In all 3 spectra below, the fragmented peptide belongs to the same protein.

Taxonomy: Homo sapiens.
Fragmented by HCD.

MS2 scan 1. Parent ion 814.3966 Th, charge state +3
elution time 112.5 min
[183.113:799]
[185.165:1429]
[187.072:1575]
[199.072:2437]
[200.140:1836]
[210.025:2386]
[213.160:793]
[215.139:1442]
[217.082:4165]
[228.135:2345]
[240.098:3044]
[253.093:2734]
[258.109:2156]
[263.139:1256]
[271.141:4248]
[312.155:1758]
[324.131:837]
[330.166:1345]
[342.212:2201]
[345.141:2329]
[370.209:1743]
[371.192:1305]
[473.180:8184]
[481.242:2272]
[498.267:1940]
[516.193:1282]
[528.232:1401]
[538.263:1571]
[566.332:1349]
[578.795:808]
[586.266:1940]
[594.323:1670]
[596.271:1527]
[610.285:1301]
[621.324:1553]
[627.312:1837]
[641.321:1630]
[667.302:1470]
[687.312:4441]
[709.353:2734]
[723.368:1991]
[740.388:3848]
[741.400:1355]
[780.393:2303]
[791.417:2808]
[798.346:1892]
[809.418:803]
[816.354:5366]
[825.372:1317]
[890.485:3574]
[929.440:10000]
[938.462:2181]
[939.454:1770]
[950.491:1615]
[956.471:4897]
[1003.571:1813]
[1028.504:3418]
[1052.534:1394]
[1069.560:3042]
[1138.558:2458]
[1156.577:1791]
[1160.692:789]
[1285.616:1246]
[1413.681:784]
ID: VGNVQELSELSEQVLETLHDAM
Probability correct: 0.99
Labelled peaks: y4 473.180, y5 586.266, y6 687.312, y7 816.354, y8 929.440, y9 1028.504, y10++ 578.795, b3 271.141, b4 370.209, b5 498.267, b6 627.312, b7 740.388, b9 956.471, b10 1069.560, b11 1156.577, b12 1285.616, b13 1413.681, y7-H2O 798.346, b5-NH3 481.242, b6-NH3 610.285, b7-NH3 723.368, b8-H2O 809.418, b9-H2O 938.462, b9-NH3 939.454, b10-NH3 1052.534, b11-H2O 1138.558, a4 342.212, internal VL-CO 185.165, internal DA 187.072, internal SE-H2O 199.072, internal VQ-CO 200.140, internal VL 213.160, internal TL 215.139, internal SE 217.082, internal VQ 228.135, internal QE-H2O 240.098, internal HD 253.093, internal QE 258.109, internal ELS-H2O 312.155, internal HDA 324.131, internal ELS 330.166, internal SEQ 345.141, internal QEL 371.192

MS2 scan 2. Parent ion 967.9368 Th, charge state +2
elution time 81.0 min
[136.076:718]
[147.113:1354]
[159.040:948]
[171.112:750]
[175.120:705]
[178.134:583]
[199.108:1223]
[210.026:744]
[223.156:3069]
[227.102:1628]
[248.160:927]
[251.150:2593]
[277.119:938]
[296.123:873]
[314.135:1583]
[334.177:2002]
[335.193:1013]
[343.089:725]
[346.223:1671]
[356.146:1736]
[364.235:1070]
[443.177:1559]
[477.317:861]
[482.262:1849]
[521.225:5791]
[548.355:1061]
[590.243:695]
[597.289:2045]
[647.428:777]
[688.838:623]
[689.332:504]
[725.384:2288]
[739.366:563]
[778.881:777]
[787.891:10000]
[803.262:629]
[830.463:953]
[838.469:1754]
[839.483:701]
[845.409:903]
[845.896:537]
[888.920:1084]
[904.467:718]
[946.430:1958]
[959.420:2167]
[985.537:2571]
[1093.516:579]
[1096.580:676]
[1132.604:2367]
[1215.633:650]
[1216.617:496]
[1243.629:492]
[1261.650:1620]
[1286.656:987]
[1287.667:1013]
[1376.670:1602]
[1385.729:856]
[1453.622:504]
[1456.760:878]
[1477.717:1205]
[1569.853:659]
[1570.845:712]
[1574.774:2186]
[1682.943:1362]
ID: (carb)-N(deam)SDPTDEFFLKDFSTK
Probability correct: 0.99
Labelled peaks: y1 147.113, y2 248.160, y3 335.193, y4 482.262, y5 597.289, y6 725.384, y7 838.469, y8 985.537, y9 1132.604, y10 1261.650, y11 1376.670, y11++ 688.838, y12 1477.717, y12++ 739.366, y13 1574.774, y13++ 787.891, y14++ 845.409, y15++ 888.920, b1 159.040, b7 803.262, b12 1453.622, y10-H2O 1243.629, y13-H2O++ 778.881, b3-H2O 343.089, precursor-NH3++ 959.420, internal PT-CO 171.112, internal PT 199.108, internal EF 277.119, internal DPT-H2O 296.123, internal DPT 314.135, internal PTDE 443.177, internal PTDEF 590.243
Further peaks fit a co-eluting peptide: HILLAVANDEELNQLLK/2 at m/z 967.04, with b2 251.150, b3 364.235, b4 477.317, b5 548.355, b6 647.428, y11 1286.656, y12 1385.729, y13 1456.760, y14 1569.853, y15 1682.943

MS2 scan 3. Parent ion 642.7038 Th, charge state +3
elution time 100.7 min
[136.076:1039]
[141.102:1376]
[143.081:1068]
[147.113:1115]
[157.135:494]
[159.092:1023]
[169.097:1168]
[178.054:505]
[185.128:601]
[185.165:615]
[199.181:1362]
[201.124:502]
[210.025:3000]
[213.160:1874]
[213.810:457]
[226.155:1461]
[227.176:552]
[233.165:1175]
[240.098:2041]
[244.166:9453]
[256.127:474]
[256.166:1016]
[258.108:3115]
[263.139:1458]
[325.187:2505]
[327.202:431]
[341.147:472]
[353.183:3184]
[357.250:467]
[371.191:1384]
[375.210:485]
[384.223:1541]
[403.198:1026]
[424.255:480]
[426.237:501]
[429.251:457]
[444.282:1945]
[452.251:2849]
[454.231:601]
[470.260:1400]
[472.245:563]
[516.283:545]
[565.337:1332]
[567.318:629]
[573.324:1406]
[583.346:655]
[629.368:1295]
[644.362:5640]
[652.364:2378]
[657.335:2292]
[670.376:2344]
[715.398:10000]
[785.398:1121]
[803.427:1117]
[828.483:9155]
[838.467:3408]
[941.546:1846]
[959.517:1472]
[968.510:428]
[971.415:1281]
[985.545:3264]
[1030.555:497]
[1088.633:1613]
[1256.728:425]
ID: EQIVLSPAFILAAESLPK
Probability correct: 0.99
Labelled peaks: y1 147.113, y2 244.166, y3 357.250, y4 444.282, y5 573.324, y6 644.362, y7 715.398, y8 828.483, y10 1088.633, y12 1256.728, b2 258.108, b3 371.191, b4 470.260, b5 583.346, b6 670.376, b8 838.467, b9 985.545, y2-H2O 226.155, b2-H2O 240.098, b3-H2O 353.183, b4-H2O 452.251, b5-H2O 565.337, b6-H2O 652.364, b9-NH3 968.510, internal PA-CO 141.102, internal AA 143.081, internal LA-CO 157.135, internal PA 169.097, internal LA 185.128, internal IV-CO 185.165, internal IL-CO 199.181, internal LS 201.124, internal IV 213.160, internal IL 227.176, internal SPA 256.127, internal LAA 256.166, internal SPAF 403.198, internal PAFI 429.251

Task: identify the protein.
Collagen alpha-3(VI) chain (COL6A3, P12111).